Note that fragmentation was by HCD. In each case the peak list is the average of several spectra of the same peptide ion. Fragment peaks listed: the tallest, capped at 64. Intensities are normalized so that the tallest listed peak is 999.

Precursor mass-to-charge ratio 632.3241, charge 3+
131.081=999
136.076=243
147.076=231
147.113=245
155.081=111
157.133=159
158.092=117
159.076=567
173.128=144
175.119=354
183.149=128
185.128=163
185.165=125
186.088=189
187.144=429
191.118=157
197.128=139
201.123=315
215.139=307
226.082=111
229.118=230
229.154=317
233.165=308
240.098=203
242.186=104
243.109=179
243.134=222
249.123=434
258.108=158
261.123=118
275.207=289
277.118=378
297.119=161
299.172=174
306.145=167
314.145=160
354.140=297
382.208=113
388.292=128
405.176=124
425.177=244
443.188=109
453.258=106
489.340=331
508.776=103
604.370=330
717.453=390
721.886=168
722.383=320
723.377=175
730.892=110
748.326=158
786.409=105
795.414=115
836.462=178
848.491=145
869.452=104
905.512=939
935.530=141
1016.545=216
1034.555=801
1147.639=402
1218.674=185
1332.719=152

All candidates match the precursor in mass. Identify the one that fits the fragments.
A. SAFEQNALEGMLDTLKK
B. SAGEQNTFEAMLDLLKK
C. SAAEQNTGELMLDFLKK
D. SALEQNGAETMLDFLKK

(A)
b and y ions matched: 18 for A, 4 for B, 4 for C and 4 for D.

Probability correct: 0.99
Matched peaks:
a2 131.081
y1 147.113
int(AL-CO) 157.133
int(NA-CO) 158.092
b2 159.076
int(AL) 185.128
int(NA) 186.088
int(TL-CO) 187.144
int(TL-H2O) 197.128
int(LD-CO) 201.123
int(TL) 215.139
int(LD) 229.118
int(EQ-H2O) 240.098
int(LK) 242.186
int(QN) 243.109
int(LE) 243.134
int(FE-CO) 249.123
int(EQ) 258.108
y2 275.207
int(FE) 277.118
int(NAL) 299.172
b3 306.145
int(QNA) 314.145
y3 388.292
int(FEQ) 405.176
int(EQNA) 443.188
y8^2+ 453.258
y4 489.340
y9-H2O^2+ 508.776
y5 604.370
y6 717.453
y13-H2O^2+ 721.886
y13-NH3^2+ 722.383
y13^2+ 730.892
b7 748.326
y14-H2O^2+ 786.409
y14^2+ 795.414
y7 848.491
y8 905.512
y9-H2O 1016.545
y9 1034.555
y10 1147.639
y11 1218.674
y12 1332.719